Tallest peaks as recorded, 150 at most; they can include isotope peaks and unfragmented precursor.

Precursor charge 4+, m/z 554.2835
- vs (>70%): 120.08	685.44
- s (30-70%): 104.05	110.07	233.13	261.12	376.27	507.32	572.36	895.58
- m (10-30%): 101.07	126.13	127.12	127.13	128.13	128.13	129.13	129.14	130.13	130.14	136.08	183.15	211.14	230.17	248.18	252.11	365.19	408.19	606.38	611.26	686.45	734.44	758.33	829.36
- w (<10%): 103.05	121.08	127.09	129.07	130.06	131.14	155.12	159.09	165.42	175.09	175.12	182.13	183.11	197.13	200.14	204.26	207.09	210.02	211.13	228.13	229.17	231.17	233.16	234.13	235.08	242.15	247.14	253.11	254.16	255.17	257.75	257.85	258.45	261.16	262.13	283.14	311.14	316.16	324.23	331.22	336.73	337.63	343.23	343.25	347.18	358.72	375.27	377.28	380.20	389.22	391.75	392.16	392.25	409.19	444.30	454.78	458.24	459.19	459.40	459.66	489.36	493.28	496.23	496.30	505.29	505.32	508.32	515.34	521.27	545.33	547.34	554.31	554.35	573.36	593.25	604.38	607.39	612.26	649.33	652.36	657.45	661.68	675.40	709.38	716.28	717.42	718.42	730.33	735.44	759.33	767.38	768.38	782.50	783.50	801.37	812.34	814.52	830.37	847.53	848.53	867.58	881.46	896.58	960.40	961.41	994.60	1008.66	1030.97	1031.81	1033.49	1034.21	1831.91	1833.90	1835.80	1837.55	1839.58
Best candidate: HNIMDFAMPYFIQVMK[TMT6plex] 99%
Elemental formula: C100[13C]4H157N22[15N]O24S3
Monoisotopic mass: 2213.1039 Da
Share of listed intensity explained: 66%
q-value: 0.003
Neutral mass: 2213.105 Da
Order not fixed by the main ion series: H1-N2, P9-Y10
Fragment annotation:
101.07 imm(Q)
104.05 imm(M)
110.07 imm(H)
120.08 imm(F)
121.08 imm(F) 13C
126.13 reporter ion
127.12 reporter ion
127.13 reporter ion
128.13 reporter ion
128.13 reporter ion
129.13 reporter ion
129.14 reporter ion
130.13 reporter ion
130.14 reporter ion
131.14 reporter ion
136.08 imm(Y)
200.14 internal NI-28
228.13 internal NI
230.17 tag ion
231.17 tag ion 13C
233.13 internal PY-28
233.16 internal FI-28
234.13 internal PY-28 13C
235.08 b2-17
242.15 internal IQ
252.11 b2
253.11 b2 13C
254.16 y2(2+)
261.12 internal PY
261.16 internal FI
262.13 internal PY 13C
283.14 internal YF-28
311.14 internal YF
347.18 b3-18
365.19 b3
376.27 y1
377.28 y1 13C
389.22 internal FIQ
392.16 internal MPY
408.19 internal PYF
409.19 internal PYF 13C
496.23 b4
507.32 y2
508.32 y2 13C
521.27 internal PYFI
593.25 b5-18
606.38 y3
607.39 y3 13C
611.26 b5
612.26 b5 13C
649.33 internal PYFIQ
717.42 y4-17
718.42 y4-17 13C
730.33 a6
734.44 y4
735.44 y4 13C
758.33 b6
759.33 b6 13C
801.37 a7
812.34 b7-17
829.36 b7
830.37 b7 13C
847.53 y5
848.53 y5 13C
960.40 b8
961.41 b8 13C
994.60 y6
1831.91 y13-18

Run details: The sample is from Mus musculus. Sample details: material: primary lung fibroblasts; tmt channels: control, hypoosmotic, hyperosmotic, low temperature, high temperature (duplicates) mixed in one run. The digest was prepared with trypsin. Instrument: Q Exactive; fragmentation: HCD.